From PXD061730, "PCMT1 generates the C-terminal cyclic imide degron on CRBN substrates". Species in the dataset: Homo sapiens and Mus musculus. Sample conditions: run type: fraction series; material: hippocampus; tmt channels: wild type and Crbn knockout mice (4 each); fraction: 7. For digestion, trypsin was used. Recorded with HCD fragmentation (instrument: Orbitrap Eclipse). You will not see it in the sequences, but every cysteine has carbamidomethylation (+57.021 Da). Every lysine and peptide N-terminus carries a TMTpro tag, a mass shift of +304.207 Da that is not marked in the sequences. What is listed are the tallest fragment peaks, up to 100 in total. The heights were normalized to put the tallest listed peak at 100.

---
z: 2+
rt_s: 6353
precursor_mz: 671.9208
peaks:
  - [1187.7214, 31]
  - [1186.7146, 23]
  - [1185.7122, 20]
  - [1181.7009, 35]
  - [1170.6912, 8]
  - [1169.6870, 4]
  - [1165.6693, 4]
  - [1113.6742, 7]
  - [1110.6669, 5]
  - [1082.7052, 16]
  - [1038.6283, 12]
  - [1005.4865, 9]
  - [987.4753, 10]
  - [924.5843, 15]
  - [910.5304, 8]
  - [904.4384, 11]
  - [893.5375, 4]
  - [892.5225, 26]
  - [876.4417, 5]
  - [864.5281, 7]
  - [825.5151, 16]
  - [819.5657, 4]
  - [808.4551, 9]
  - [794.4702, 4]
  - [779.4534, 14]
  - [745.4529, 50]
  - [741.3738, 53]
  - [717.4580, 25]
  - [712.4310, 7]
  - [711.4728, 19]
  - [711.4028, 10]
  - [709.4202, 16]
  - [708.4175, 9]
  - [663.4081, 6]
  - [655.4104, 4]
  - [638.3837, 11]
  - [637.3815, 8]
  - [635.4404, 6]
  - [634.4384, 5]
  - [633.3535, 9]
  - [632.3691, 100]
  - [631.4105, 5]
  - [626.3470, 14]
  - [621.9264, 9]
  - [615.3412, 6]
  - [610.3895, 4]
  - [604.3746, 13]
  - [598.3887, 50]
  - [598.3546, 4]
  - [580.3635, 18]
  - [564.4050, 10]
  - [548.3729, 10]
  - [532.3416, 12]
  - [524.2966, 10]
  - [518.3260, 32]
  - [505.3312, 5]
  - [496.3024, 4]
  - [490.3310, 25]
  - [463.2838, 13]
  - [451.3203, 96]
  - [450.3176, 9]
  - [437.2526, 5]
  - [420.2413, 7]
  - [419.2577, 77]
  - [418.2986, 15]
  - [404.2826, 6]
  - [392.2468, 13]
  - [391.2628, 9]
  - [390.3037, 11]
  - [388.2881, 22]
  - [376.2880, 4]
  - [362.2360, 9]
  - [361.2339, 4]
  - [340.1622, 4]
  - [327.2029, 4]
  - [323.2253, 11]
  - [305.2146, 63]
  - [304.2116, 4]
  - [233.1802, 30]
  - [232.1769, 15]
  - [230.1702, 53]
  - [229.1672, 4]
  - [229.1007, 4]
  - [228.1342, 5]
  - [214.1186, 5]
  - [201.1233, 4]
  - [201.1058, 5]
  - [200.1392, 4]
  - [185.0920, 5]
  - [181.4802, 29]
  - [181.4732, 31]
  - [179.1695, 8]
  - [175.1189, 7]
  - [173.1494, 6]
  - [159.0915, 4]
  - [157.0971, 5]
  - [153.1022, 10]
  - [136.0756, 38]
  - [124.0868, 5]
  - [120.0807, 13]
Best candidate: INVGGFK, probability 0.50 or LNVGGFK, probability 0.50
Mass alone cannot separate the I and L versions.
Observed mass: 1341.827 Da
Marked peaks for the leading candidate: {"y1": 451.32, "y2": 598.39, "y3": 655.41, "y4": 712.43, "b1": 418.30, "b2": 532.34, "b3": 631.41, "b5": 745.45, "b6": 892.52, "y3-NH3": 638.38, "y5-NH3": 794.47, "a1": 390.30, "a5": 717.46, "a6": 864.53, "p-NH3 2+": 663.41, "int(VGG)": 214.12, "Imm-F": 120.08, "tag ion": 305.21}
Probably co-isolated: GYLAAIK (2+), giving y2 564.41, y3 635.44, b4 709.42, y5 819.57, b6 893.54